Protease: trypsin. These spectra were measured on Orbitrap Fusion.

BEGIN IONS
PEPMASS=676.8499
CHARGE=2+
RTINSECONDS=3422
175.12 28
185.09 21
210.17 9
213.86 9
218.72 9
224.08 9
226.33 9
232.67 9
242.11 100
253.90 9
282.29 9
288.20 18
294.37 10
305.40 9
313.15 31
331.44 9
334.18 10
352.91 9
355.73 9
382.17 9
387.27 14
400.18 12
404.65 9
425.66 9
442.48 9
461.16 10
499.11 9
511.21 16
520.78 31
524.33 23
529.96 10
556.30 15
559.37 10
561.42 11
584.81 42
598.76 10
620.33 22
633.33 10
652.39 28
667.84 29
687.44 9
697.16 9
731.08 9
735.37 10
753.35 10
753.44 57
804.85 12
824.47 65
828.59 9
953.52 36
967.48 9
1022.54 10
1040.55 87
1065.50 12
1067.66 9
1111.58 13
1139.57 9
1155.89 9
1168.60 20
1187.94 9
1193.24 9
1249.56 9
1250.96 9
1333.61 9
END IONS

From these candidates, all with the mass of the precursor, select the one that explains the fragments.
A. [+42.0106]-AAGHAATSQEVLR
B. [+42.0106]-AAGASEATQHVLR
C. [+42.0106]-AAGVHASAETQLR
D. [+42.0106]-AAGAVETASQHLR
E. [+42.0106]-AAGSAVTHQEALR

B fits best. Per candidate, the matched b and y ions number 11 for A, 20 for B, 10 for C, 13 for D and 12 for E.

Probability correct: 99%
Matched peaks: {"242.11": "b3", "1040.55": "y9", "824.47": "y7", "753.44": "y6", "584.81": "y11²⁺", "953.52": "y8", "520.78": "y9²⁺", "313.15": "b4", "667.84": "precursor-H2O²⁺", "175.12": "y1", "652.39": "y5", "524.33": "y4", "620.33": "y12²⁺", "185.09": "b2", "1168.60": "y11", "288.20": "y2", "511.21": "b6-H2O", "556.30": "y10²⁺", "387.27": "y3", "1111.58": "y10", "1065.50": "b11", "400.18": "b5", "1022.54": "y9-H2O", "382.17": "b5-H2O"}